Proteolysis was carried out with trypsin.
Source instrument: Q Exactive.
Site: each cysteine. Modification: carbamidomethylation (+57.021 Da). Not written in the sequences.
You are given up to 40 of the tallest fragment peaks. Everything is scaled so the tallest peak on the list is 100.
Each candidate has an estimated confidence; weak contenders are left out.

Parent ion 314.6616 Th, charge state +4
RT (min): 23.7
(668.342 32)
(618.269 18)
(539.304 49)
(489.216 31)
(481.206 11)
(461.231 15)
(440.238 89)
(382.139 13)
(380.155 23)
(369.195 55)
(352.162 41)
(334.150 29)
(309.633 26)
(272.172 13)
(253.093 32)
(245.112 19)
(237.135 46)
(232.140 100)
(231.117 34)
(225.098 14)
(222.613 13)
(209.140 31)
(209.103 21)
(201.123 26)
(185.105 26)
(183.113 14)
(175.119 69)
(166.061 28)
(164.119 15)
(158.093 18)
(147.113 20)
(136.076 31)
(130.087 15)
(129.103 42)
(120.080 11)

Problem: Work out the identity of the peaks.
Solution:
ion	m/z
y1-NH3	158.093
y1	175.119
y3^2	185.105
internal AH	209.103
a2	209.140
internal DH-CO	225.098
y2	232.140
b2	237.135
internal DH	253.093
internal HVD	352.162
y3	369.195
internal DHE	382.139
y4	440.238
internal VDHE	481.206
internal HVDH	489.216
y5	539.304
y6	668.342

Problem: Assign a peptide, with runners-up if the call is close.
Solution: VHVDHEVAHGR
Match probability: 0.99